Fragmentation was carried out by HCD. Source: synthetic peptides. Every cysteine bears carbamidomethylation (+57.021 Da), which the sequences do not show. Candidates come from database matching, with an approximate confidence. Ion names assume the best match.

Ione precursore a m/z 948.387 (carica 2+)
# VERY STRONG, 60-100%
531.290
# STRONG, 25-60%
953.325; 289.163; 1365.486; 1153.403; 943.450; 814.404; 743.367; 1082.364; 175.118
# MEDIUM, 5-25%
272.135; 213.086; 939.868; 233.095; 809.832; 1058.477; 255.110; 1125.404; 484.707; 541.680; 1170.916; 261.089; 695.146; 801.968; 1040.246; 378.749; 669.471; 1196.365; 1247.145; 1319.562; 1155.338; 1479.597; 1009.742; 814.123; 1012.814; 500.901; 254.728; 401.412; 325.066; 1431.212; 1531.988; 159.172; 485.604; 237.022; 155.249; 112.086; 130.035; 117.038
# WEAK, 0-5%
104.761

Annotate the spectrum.
- 175.118: y1
- 289.163: y2
- 531.290: y4
- 743.367: y6
- 814.404: y7
- 943.450: y8
- 1058.477: y9
- 1319.562: y11
- 1479.597: y12
- 261.089: b2
- 953.325: b7
- 1082.364: b8
- 541.680: b8²⁺
- 1153.403: b9
- 1365.486: b11
- 272.135: y2-NH3
- 809.832: y13-NH3²⁺
- 233.095: a2
- 1125.404: a9
- 939.868: p-NH3²⁺
- 213.086: PD internal
- 112.086: imm(R-NH3)

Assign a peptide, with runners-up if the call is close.
MERCTCDEAPDLENR
Confidence: almost certain, 99%